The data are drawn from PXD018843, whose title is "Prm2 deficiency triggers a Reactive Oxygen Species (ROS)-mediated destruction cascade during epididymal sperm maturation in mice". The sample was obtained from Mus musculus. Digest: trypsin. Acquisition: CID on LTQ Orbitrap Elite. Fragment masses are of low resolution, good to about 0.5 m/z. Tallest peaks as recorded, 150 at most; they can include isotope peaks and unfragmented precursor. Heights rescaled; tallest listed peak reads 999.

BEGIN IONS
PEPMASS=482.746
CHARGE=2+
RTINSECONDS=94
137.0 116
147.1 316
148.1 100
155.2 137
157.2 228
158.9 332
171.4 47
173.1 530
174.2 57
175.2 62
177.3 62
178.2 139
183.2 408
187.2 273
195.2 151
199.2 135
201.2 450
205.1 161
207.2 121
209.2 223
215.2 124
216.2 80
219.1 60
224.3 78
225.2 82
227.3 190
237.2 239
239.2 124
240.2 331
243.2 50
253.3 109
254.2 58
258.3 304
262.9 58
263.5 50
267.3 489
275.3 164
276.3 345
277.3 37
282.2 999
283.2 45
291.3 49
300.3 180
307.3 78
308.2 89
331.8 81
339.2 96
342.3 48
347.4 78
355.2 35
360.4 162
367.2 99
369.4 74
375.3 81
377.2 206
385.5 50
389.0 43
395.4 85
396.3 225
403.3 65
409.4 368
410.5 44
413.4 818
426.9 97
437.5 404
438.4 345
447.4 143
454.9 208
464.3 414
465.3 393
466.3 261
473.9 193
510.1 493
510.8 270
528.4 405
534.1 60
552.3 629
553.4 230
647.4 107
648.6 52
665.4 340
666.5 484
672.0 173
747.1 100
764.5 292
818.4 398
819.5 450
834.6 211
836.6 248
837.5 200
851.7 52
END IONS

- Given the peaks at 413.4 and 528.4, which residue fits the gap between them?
  The spacing of 115.0 matches aspartate (D), whose residue mass is 115.0.

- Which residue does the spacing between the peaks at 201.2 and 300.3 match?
  The gap amounts to 99.1; the matching residue is valine (V) at residue mass 99.1.

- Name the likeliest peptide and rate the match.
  {"ISVHDHEK": "firm"}

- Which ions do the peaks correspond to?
  y1 = 147.1; y2 = 276.3; y3 = 413.4; y4 = 528.4; y5 = 665.4; y6 = 764.5; b2 = 201.2; b3 = 300.3; b5 = 552.3; b7 = 818.4; y3-NH3 = 396.3; y5-H2O = 647.4; b2-H2O = 183.2; b3-H2O = 282.2; parent-H2O(2+) = 473.9; b5 M+1 = 553.4; y5-H2O M+1 = 648.6

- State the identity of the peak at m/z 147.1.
  Identity of m/z 147.1: y1 - the last residue (K), charge 1+.

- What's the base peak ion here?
  The peak at m/z 282.2 comes from b3-H2O, that is, the first 3 residues (ISV), charge 1+ after loss of water.

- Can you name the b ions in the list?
  b2, b3, b5 and b7.

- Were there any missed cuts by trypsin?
  Count: 0.